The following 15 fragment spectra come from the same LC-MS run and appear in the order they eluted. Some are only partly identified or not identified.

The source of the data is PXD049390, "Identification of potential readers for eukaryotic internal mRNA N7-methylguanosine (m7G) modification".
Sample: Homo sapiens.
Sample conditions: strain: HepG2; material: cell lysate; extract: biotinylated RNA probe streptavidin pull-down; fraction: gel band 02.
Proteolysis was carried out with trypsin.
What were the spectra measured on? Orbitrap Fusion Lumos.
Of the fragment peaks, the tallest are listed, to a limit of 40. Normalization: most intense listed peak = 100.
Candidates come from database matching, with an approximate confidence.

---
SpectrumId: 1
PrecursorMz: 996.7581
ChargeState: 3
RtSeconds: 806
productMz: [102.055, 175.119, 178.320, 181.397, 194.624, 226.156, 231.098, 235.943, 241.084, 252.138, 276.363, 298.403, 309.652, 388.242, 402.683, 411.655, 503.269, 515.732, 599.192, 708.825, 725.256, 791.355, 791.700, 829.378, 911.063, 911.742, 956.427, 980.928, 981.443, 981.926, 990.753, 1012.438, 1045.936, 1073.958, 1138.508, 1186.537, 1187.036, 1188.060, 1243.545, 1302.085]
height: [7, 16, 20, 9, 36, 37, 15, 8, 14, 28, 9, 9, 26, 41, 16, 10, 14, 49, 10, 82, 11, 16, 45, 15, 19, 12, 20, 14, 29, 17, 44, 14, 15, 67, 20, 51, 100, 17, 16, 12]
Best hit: EEEDNPKGEGTEQEPSTTPEADDDGRR (good)
Formula: C117H182N36O56
Ion assignments: 102.06 = a1; 175.12 = y1; 194.62 = y3++; 226.16 = int(PK); 231.10 = a2; 241.08 = b2-H2O; 252.14 = y4++; 309.65 = y5++; 388.24 = y3; 402.68 = y7++; 503.27 = y4; 515.73 = y9++; 599.19 = b5-H2O; 708.83 = y13++; 980.93 = y18++; 990.75 = parent-H2O+++; 1012.44 = y9-H2O; 1073.96 = y20++; 1186.54 = y22++; 1187.04 = y22++ M+1; 1243.55 = y23++

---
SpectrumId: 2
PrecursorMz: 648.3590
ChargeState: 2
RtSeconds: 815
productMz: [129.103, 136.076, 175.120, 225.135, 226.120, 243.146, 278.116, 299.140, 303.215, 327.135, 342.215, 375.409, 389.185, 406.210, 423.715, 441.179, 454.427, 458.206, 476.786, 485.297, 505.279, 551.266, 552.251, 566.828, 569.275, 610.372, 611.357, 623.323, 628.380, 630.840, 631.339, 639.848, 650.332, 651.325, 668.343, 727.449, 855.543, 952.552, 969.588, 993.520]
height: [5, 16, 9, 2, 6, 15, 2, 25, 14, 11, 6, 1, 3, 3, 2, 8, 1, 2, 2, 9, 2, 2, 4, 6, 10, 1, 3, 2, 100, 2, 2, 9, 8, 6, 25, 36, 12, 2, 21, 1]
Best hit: YYNKVPVEKR (firm)
Formula: C60H94N16O16
Ion assignments: 136.08 = immonium Y; 175.12 = y1; 243.15 = int(NK); 278.12 = int(YN); 299.14 = a2; 303.22 = y2; 327.14 = b2; 342.22 = int(NKV); 406.21 = int(YNK); 441.18 = b3; 476.79 = y8-NH3++; 485.30 = y8++; 505.28 = int(YNKV); 551.27 = b4-H2O; 552.25 = b4-NH3; 566.83 = y9++; 569.28 = b4; 610.37 = y5-H2O; 611.36 = y5-NH3; 628.38 = y5; 639.85 = parent-NH3++; 650.33 = b5-H2O; 668.34 = b5; 727.45 = y6; 855.54 = y7; 969.59 = y8

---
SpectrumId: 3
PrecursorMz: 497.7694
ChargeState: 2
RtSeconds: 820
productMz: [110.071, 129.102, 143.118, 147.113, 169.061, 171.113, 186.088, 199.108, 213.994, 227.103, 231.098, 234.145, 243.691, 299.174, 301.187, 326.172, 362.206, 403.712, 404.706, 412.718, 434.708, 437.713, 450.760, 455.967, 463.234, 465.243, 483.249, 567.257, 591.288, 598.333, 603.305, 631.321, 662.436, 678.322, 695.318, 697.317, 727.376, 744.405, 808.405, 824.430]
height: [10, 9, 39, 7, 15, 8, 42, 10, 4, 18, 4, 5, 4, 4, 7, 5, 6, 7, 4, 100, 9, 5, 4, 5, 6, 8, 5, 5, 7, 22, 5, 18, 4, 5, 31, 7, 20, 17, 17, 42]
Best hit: GLPEVHQSK (firm)
Formula: C43H71N13O14
Ion assignments: 110.07 = immonium H; 129.10 = y1-H2O; 143.12 = a2; 147.11 = y1; 171.11 = b2; 199.11 = int(PE-CO); 227.10 = int(PE); 234.15 = y2; 326.17 = int(PEV); 362.21 = y3; 403.71 = y7-H2O++; 412.72 = y7++; 463.23 = int(PEVH); 591.29 = int(PEVHQ); 598.33 = y5; 678.32 = int(PEVHQS); 727.38 = y6; 824.43 = y7

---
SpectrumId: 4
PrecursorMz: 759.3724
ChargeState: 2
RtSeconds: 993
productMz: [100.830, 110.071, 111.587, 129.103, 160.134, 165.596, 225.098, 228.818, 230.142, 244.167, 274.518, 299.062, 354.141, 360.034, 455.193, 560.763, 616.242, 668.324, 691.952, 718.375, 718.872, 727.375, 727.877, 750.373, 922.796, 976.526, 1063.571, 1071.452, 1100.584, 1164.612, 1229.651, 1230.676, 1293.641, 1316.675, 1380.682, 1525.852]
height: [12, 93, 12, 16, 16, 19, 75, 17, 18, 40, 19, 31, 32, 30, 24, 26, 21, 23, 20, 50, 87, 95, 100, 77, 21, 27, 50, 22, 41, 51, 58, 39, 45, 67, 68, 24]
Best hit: HSETSATALM(ox)VAAGR (good)
Formula: C61H104N20O23S
Ion assignments: 110.07 = immonium H; 225.10 = b2; 354.14 = b3; 455.19 = b4; 727.38 = parent-CH4SO++; 727.88 = parent-CH4SO++ M+1; 750.37 = parent-H2O++; 976.53 = y10; 1063.57 = y11; 1164.61 = y12; 1229.65 = y13-CH4SO; 1293.64 = y13; 1316.68 = y14-CH4SO; 1380.68 = y14

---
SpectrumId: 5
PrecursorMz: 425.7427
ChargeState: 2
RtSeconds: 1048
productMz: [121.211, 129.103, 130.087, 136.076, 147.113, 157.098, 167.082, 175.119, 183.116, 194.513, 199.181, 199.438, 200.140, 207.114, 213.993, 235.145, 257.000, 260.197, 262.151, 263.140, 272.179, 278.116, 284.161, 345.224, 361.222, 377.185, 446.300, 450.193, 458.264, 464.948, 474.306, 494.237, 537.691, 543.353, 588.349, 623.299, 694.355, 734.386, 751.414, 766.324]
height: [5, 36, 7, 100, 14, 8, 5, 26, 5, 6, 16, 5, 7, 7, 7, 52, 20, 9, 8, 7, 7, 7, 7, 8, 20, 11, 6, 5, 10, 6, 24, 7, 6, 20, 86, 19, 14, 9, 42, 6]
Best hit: VYNLVSR (firm)
Formula: C38H63N11O11
Ion assignments: 136.08 = immonium Y; 175.12 = y1; 235.15 = a2; 262.15 = y2; 263.14 = b2; 278.12 = int(YN); 361.22 = y3; 377.19 = b3; 474.31 = y4; 588.35 = y5; 734.39 = y6-NH3; 751.41 = y6

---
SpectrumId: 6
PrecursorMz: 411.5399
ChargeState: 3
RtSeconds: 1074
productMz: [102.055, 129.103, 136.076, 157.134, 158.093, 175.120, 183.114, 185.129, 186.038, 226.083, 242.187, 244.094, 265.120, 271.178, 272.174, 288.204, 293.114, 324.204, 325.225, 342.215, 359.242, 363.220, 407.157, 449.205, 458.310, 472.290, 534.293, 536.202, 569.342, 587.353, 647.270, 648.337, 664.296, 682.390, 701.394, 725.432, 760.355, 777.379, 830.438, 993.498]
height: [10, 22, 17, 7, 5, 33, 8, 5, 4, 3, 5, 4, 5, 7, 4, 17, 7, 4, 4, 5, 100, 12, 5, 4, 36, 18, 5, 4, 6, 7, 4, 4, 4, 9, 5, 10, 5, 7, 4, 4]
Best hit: KNVMEDPFPR (fair)
Ion assignments: 102.06 = immonium E; 158.09 = y1-NH3; 175.12 = y1; 272.17 = y2; 324.20 = b3-H2O; 342.22 = b3; 760.36 = y6

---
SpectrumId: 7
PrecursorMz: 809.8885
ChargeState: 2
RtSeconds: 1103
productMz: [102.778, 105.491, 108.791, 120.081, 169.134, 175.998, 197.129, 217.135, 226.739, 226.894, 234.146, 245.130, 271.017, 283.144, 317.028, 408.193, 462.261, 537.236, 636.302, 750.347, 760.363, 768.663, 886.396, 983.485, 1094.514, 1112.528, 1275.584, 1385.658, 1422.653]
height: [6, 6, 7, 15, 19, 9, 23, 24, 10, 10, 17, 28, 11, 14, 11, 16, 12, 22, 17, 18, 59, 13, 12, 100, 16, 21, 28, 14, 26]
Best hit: VPFYEPSHAEEVSK (firm)
Formula: C74H107N17O24
Ion assignments: 120.08 = immonium F; 169.13 = a2; 197.13 = b2; 217.14 = int(PF-CO); 234.15 = y2; 245.13 = int(PF); 408.19 = int(PFY); 462.26 = y4; 537.24 = int(PFYE); 636.30 = b5; 760.36 = y13++; 983.49 = y9; 1094.51 = y10-H2O; 1112.53 = y10; 1275.58 = y11; 1385.66 = b12; 1422.65 = y12

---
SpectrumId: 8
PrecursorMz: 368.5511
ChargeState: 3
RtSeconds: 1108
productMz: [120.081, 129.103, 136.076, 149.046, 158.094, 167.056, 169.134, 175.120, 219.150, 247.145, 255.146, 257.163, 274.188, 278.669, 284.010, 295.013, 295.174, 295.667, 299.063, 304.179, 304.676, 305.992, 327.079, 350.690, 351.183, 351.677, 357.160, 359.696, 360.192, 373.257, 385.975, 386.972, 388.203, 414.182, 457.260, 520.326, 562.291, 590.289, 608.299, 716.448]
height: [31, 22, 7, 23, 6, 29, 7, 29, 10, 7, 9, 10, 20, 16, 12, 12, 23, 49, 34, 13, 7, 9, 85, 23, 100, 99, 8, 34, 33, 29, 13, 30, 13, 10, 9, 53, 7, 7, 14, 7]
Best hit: VKC(cam)PVFVVR (firm)
Formula: C51H86N14O11S
Ion assignments: 120.08 = immonium F; 158.09 = y1-NH3; 175.12 = y1; 257.16 = y2-NH3; 274.19 = y2; 357.16 = int(C(cam)PV); 373.26 = y3; 388.20 = b3; 520.33 = y4; 716.45 = y6

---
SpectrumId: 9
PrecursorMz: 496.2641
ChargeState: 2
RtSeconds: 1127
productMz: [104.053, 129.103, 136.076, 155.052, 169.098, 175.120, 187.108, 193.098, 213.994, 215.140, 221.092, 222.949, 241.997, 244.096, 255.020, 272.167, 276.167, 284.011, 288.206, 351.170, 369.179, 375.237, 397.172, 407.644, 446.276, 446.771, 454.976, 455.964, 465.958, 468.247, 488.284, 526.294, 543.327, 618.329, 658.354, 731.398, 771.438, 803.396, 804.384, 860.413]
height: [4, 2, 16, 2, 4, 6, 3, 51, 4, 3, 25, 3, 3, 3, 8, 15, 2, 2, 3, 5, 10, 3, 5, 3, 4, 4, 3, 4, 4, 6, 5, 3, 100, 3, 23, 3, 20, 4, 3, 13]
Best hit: GYLDPAVTR (firm)
Formula: C44H70N12O14
Ion assignments: 136.08 = immonium Y; 169.10 = int(PA); 175.12 = y1; 193.10 = a2; 221.09 = b2; 272.17 = y5++; 276.17 = y2; 375.24 = y3; 446.28 = y4; 543.33 = y5; 658.35 = y6; 771.44 = y7

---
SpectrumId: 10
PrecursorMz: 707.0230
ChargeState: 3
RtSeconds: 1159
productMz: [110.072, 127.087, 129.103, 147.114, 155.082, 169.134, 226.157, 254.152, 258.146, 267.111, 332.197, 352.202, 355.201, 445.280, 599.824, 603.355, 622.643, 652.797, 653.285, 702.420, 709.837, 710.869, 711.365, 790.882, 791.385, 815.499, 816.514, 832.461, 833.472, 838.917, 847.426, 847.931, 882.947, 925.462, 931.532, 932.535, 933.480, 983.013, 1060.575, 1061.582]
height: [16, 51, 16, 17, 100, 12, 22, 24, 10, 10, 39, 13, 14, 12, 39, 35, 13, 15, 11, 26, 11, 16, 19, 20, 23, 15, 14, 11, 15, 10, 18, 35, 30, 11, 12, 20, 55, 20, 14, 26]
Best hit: GPVTALC(cam)HC(cam)NGHLVSAIGQK (firm)
Formula: C89H147N29O27S2
Ion assignments: 110.07 = immonium H; 127.09 = a2; 129.10 = y1-H2O; 147.11 = y1; 155.08 = b2; 226.16 = a3; 254.15 = b3; 258.15 = y2-NH3; 332.20 = y3; 355.20 = b4; 445.28 = y4; 603.36 = y6; 622.64 = y17+++; 652.80 = b12++; 702.42 = y7; 710.87 = y13++; 711.37 = y13++ M+1; 790.88 = y14++; 791.39 = y14++ M+1; 815.50 = y8; 838.92 = y15-NH3++; 847.43 = y15++; 847.93 = y15++ M+1; 882.95 = y16++; 933.48 = y17++; 983.01 = y18++

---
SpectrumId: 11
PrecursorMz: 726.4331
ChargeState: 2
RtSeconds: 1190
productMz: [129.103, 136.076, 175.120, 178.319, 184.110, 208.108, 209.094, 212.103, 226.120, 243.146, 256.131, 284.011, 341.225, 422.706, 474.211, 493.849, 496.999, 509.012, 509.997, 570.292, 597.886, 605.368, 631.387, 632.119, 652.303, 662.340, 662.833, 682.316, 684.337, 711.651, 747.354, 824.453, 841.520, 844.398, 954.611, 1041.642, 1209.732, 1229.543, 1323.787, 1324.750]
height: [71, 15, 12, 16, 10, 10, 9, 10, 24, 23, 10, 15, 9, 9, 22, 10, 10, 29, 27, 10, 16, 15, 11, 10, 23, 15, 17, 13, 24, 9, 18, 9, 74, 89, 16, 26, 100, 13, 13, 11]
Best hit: KNPASLPLTQAALK (good)
Formula: C65H114N18O19
Ion assignments: 129.10 = y1-H2O; 226.12 = b2-NH3; 243.15 = b2; 256.13 = int(PAS); 605.37 = y12++; 631.39 = y6; 841.52 = y8; 954.61 = y9; 1041.64 = y10; 1209.73 = y12; 1323.79 = y13

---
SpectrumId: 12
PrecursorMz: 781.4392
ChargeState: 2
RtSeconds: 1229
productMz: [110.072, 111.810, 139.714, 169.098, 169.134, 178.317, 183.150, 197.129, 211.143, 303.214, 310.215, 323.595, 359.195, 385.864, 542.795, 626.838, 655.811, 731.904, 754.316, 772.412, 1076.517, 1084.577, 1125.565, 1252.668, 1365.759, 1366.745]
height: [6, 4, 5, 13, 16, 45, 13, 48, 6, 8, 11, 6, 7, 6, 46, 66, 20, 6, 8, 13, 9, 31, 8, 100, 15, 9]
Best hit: VPIPAPNEVLNDRK (good)
Formula: C69H116N20O21
Ion assignments: 169.10 = int(PA); 169.13 = a2; 183.15 = int(PI-CO); 197.13 = b2; 211.14 = int(PI); 303.21 = y2; 310.22 = b3; 542.80 = y9++; 626.84 = y11++; 731.90 = y13++; 1084.58 = y9; 1252.67 = y11; 1365.76 = y12

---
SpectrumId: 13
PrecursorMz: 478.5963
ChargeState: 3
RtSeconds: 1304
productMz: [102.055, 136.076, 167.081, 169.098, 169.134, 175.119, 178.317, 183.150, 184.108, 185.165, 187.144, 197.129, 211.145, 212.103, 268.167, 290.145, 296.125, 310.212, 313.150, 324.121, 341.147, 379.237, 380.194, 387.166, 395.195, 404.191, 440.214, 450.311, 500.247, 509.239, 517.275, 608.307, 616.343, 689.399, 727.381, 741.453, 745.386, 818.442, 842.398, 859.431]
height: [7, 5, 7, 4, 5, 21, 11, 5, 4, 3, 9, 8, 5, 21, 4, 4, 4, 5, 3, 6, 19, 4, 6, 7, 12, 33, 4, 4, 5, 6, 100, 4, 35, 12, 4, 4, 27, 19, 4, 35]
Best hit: VPIPAPNEVLNDR (firm)
Formula: C63H104N18O20
Ion assignments: 102.06 = immonium E; 169.10 = int(PA); 169.13 = a2; 175.12 = y1; 183.15 = int(PI-CO); 184.11 = int(PN-CO); 197.13 = b2; 211.15 = int(PI); 212.10 = int(PN); 290.15 = y2; 310.21 = b3; 341.15 = int(PNE); 379.24 = int(PIPA); 380.19 = int(PAPN); 387.17 = y3-NH3; 404.19 = y3; 440.21 = int(PNEV); 500.25 = y4-NH3; 509.24 = int(PAPNE); 517.28 = y4; 608.31 = int(PAPNEV); 616.34 = y5; 689.40 = b7; 727.38 = y6-H2O; 745.39 = y6; 818.44 = b8; 842.40 = y7-NH3; 859.43 = y7

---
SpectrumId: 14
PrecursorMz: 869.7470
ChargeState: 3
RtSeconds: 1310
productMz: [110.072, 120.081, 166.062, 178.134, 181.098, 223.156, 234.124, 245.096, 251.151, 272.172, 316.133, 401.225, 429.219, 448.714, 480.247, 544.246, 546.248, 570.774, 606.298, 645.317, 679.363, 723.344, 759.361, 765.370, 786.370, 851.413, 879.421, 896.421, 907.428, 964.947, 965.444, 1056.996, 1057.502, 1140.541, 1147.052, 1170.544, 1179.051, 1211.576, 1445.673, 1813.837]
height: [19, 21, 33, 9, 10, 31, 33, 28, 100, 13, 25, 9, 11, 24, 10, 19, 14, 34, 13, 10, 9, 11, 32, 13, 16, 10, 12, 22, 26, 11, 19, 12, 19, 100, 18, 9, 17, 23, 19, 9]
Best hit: LHPM(ox)AIDGPVDSFAPFHNVNC(cam)PR (firm)
Formula: C115H171N33O33S2
Ion assignments: 110.07 = immonium H; 120.08 = immonium F; 223.16 = a2; 245.10 = int(PM(ox)); 251.15 = b2; 272.17 = y2; 316.13 = int(PM(ox)A); 429.22 = int(PM(ox)AI); 448.71 = y7++; 544.25 = int(PM(ox)AID); 546.25 = y4; 570.77 = y9++; 606.30 = y10++; 645.32 = y5; 679.36 = b6; 723.34 = y12++; 759.36 = y6; 786.37 = y21+++; 851.41 = b8; 896.42 = y7; 907.43 = y16++; 964.95 = y17++; 965.44 = y17++ M+1; 1057.00 = y19++; 1057.50 = y19++ M+1; 1140.54 = y9; 1147.05 = y21-CH4SO++; 1170.54 = y21-NH3++; 1179.05 = y21++; 1211.58 = y10; 1445.67 = y12; 1813.84 = y16

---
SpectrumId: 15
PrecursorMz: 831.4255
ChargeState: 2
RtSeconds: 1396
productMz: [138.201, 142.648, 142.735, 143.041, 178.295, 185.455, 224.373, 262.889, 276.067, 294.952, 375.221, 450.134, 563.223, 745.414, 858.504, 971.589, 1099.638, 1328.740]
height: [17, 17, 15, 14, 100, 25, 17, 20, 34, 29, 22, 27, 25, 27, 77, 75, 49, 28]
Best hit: SSC(cam)DLQILDAAIVEK (good)
Formula: C70H120N18O26S
Ion assignments: 276.07 = int(C(cam)D); 375.22 = y3; 450.13 = b4; 563.22 = b5; 745.41 = y7; 858.50 = y8; 971.59 = y9; 1099.64 = y10